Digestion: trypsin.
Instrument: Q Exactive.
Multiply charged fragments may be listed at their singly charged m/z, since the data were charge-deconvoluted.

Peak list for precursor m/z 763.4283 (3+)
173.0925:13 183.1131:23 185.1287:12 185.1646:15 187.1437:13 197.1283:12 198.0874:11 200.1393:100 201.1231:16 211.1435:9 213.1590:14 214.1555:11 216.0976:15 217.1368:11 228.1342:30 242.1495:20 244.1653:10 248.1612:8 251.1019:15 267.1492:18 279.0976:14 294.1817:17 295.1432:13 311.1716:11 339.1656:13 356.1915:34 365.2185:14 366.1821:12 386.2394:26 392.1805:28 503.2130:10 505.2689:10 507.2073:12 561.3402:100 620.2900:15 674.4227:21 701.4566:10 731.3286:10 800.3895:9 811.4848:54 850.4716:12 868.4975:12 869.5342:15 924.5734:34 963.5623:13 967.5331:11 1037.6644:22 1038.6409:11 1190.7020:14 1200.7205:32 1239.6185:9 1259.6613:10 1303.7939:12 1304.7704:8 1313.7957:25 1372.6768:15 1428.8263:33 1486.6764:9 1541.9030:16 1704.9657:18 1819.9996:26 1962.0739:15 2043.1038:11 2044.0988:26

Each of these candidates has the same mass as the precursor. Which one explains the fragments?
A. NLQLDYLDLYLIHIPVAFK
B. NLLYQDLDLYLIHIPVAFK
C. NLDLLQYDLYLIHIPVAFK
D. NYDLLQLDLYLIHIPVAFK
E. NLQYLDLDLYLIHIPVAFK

A; NLQLDYLDLYLIHIPVAFK.

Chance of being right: 0.99
Assigned peaks:
y2: 294.1817
y3: 365.2185
y3^2: 183.1131
y5: 561.3402
y6: 674.4227
y7: 811.4848
y8: 924.5734
y9: 1037.6644
y10: 1200.7205
y11: 1313.7957
y12: 1428.8263
y13: 1541.9030
y14: 1704.9657
y15: 1819.9996
b2: 228.1342
b3: 356.1915
y17-17: 2044.0988
b3-17: 339.1656
a2: 200.1393
int(PV): 197.1283
int(IP): 211.1435
int(LQ-28): 214.1555
int(LQ): 242.1495
int(DY-28): 251.1019
int(DY): 279.0976
int(LDY): 392.1805
int(LDYL): 505.2689
int(DYLD): 507.2073